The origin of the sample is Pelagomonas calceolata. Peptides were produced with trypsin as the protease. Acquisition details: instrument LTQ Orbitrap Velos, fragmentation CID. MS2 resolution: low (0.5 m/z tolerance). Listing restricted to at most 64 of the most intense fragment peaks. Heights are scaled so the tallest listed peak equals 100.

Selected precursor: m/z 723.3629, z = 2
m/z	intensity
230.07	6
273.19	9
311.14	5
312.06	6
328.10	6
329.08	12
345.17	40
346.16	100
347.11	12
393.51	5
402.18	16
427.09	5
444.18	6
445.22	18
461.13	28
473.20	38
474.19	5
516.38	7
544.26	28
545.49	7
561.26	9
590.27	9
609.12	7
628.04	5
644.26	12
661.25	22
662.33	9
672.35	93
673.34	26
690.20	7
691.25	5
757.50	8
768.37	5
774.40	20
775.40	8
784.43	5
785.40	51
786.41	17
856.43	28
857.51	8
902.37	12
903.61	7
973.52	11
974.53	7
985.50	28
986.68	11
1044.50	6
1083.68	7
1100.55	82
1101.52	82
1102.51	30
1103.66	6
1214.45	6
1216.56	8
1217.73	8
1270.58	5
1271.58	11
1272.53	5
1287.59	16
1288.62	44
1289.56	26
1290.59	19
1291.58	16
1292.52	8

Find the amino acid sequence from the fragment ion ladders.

In neutral form, the 2+ precursor at m/z 723.3629 has a mass of 1444.711 Da.

y ladder, starting at 19.018 for water plus a proton, read from the C-terminus:
y 346.16: +327.14 = a gap of unknown composition
y 461.13: +114.97 = D
y 590.27: +129.14 = E
y 661.25: +70.98 = A
y 774.40: +113.15 = L/I
y 902.37: +127.97 = Q
y 973.52: +71.15 = A
y 1044.50: +70.98 = A
y 1101.52: +57.02 = G
Gap from the last y ion to MH+: 344.20 = D with the terminal +229.16

b series, reading in from the N-terminus, initial value a proton (1.007):
b1 345.17: +344.16 = D with the terminal +229.16
b2 402.18: +57.01 = G
b3 473.20: +71.02 = A
b4 544.26: +71.06 = A
b5 672.35: +128.09 = Q
b6 785.40: +113.05 = L/I
b7 856.43: +71.03 = A
b8 985.50: +129.07 = E
b9 1100.55: +115.05 = D
b10 1214.45: +113.90 = N
b11 1271.58: +57.13 = G
From the last b ion to the whole peptide (MH+ - H2O): 156.13 = R

The peptide that matches is (+229.16)-DGAAQIAEDNGR, with a calculated mass of 1444.711 Da. Note that the steps do not separate L from I.

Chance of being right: 99%
Peak identities: 328.10 y3-H2O, 329.08 y3-NH3, 345.17 b1, 346.16 y3, 402.18 b2, 444.18 y4-NH3, 445.22 a3, 461.13 y4, 473.20 b3, 474.19 b3 isotope, 516.38 a4, 544.26 b4, 590.27 y5, 644.26 y6-NH3 or a5, 661.25 y6, 662.33 y6 isotope, 672.35 b5, 673.34 b5 isotope, 768.37 b6-NH3, 774.40 y7, 775.40 y7 isotope, 785.40 b6, 786.41 b6 isotope, 856.43 b7, 857.51 b7 isotope, 902.37 y8, 973.52 y9, 974.53 y9 isotope, 985.50 b8, 986.68 b8 isotope, 1044.50 y10, 1100.55 b9, 1101.52 y11, 1102.51 y11 isotope, 1214.45 b10, 1271.58 b11, 1272.53 b11 isotope